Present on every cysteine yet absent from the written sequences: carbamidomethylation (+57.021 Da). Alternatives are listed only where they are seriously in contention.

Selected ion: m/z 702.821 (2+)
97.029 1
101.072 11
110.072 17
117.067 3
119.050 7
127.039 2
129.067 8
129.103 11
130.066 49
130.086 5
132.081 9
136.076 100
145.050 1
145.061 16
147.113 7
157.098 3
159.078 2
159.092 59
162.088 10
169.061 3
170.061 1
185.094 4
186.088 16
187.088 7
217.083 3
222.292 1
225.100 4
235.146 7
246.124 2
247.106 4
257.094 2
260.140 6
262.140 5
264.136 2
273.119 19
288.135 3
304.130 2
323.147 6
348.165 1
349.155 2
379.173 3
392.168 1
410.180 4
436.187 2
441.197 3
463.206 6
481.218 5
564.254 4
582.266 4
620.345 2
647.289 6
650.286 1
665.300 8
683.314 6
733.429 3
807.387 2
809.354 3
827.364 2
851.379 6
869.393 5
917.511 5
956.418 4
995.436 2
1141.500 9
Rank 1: (-17.03)-QLTDADKEQMDK
Chance of being right: 0.90
Other contenders: n/a
PTMs: cyclisation to pyroglutamate on the N-terminus; Chemical formula: C57H93N15O24S; Bond coverage: 4 of 11; Source protein: ABC transporter domain-containing protein (SMACR_09589, A0A8S8ZD37); Residues: 822-833; Measured neutral mass: 1403.627 Da; Order taken from the database: Q1-D4, A5-K7, E8-M10
Fragment matches:
y1: 147.11
y2: 262.14
y5: 650.29
b4: 441.20
y1-H2O: 129.10
y1-NH3: 130.09
b9-NH3: 995.44
imm(Q): 101.07

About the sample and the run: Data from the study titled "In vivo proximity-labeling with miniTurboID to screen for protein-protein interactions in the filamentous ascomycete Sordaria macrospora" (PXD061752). The analysed material came from Sordaria macrospora. The sample: material: mycelium, biotin affinity-enriched proteins; medium: Biomalt maize medium. Protease for the digest: trypsin. The spectra were recorded on Q Exactive HF. Processing: isotope clusters collapsed and converted to charge 1; other peaks left as measured.